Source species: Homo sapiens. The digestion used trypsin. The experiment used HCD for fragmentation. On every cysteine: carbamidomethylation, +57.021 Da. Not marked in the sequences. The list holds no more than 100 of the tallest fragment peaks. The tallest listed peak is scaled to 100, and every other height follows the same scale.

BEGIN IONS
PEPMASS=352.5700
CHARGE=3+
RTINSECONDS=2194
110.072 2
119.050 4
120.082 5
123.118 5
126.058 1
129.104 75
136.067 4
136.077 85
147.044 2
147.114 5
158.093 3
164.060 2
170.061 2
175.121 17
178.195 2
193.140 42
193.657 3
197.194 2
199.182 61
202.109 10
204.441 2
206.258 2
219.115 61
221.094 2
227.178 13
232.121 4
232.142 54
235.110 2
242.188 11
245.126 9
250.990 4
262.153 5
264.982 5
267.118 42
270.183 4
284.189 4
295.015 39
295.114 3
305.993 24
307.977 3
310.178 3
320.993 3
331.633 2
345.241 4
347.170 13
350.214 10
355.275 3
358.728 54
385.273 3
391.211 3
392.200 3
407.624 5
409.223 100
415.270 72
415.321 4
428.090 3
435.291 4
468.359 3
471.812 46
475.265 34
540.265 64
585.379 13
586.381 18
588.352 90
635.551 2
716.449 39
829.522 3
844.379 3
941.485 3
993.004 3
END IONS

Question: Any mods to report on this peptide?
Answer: No modifications to list.

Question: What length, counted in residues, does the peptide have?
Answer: Number of residues: 9.

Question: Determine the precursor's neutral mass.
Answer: Subtract 1.00728 from the m/z and multiply the result by 3: 1054.688 Da.

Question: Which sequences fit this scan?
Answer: LLIKLKDGR
Certainty: very likely

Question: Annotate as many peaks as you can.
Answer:
175.121,y1
232.142,y2
347.170,y3
475.265,y4
588.352,y5
716.449,y6
358.728,y6^2+
415.270,y7^2+
471.812,y8^2+
227.178,b2
468.359,b4
355.275,b6^2+
158.093,y1-NH3
350.214,y6-NH3^2+
199.182,a2
242.188,internal IK

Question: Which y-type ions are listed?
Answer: y1, y2, y3, y4, y5, y6, y7 and y8.

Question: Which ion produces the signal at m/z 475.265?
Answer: m/z 475.265, ion y4, the last 4 residues (KDGR), charge 1+.

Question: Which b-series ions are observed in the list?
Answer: b2, b4 and b6.